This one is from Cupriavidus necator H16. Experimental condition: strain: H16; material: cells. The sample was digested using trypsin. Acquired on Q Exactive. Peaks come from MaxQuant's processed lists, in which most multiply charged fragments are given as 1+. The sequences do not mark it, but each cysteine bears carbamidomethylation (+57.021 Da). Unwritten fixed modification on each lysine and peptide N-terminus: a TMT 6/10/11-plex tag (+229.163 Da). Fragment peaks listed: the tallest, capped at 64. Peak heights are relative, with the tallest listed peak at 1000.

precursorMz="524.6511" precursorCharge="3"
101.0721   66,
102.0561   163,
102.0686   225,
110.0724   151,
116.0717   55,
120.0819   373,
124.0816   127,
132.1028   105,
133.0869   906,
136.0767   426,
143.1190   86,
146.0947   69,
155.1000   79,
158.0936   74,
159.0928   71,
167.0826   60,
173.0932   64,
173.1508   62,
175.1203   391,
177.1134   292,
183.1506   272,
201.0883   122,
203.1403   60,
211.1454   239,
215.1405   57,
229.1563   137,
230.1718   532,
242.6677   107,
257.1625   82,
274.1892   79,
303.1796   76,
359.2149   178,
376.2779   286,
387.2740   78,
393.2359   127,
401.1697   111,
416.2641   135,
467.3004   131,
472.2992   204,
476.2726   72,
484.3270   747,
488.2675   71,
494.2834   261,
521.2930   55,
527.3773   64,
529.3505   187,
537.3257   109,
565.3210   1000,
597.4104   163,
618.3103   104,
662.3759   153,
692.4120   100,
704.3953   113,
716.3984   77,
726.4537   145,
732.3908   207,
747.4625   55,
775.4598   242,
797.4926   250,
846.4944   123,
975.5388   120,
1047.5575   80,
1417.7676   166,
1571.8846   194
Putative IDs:
1. YTAPIAEIPLVR: 0.99
Calculated monoisotopic mass: 1570.9286 Da | Mass error: +1.8 ppm | Intensity explained: 54% | Cleavage: one end was not made by the enzyme | Order not fixed by the main ion series: none
Peaks accounted for: 175.1203 y1, 274.1892 y2, 387.2740 y3, 484.3270 y4, 242.6677 y4²⁺, 597.4104 y5, 726.4537 y6, 797.4926 y7, 393.2359 b1, 494.2834 b2, 565.3210 b3, 662.3759 b4, 775.4598 b5, 846.4944 b6, 975.5388 b7, 158.0936 y1-NH3, 257.1625 y2-NH3, 467.3004 y4-NH3, 476.2726 b2-H2O, 537.3257 a3, 747.4625 a5, 173.0932 int TA, 183.1506 int PI-CO, 201.0883 int AE, 211.1454 int PI, 102.0561 immonium E, 136.0767 immonium Y, 230.1718 whole tag